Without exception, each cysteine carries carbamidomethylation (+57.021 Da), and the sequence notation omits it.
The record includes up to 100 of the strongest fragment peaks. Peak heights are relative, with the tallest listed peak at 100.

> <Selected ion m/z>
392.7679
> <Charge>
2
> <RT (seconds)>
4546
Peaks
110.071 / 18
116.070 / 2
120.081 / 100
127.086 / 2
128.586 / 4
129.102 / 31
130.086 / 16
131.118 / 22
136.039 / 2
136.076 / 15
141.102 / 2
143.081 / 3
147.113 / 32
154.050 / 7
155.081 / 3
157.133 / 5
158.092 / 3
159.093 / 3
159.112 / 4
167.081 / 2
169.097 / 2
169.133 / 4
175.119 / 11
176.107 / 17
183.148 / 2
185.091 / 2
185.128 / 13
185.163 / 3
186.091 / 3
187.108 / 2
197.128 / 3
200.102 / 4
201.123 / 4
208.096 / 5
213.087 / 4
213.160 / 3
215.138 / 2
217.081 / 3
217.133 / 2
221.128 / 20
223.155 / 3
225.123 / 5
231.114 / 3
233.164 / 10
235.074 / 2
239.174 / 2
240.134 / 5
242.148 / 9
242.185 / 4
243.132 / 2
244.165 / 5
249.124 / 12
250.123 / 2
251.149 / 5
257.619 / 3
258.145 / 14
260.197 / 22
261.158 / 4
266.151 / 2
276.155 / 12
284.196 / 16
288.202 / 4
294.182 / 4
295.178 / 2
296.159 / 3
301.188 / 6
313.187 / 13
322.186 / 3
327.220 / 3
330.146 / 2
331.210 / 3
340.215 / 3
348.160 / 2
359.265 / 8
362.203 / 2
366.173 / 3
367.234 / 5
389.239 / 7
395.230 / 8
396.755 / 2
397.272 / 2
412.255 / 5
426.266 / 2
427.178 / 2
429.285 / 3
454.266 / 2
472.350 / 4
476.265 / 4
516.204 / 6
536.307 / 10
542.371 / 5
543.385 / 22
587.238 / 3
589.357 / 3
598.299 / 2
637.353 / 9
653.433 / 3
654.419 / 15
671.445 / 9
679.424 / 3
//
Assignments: {"147.113": "y1 +K", "260.197": "y2 +L", "359.265": "y3 +V", "472.350": "y4 +L", "543.385": "y5 +A", "671.445": "y6 +Q", "242.148": "b2 +LQ", "313.187": "b3 +A", "426.266": "b4 +L", "129.102": "y1-H2O", "130.086": "y1-NH3", "242.185": "y2-H2O", "654.419": "y6-NH3", "225.123": "b2-NH3", "295.178": "b3-H2O", "296.159": "b3-NH3", "284.196": "int(ALV)", "412.255": "int(QALV)"}
Rank 1: LQALVLK (prob. 0.99)
Modifications: none
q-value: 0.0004
Taxon: Mus musculus
Precursor neutral mass: 783.521 Da
Order taken from the database: none

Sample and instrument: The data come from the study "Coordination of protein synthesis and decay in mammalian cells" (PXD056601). Sample origin: Mus musculus. Digest: trypsin. Peptides were fragmented with HCD and the spectra were recorded on Orbitrap Exploris 480.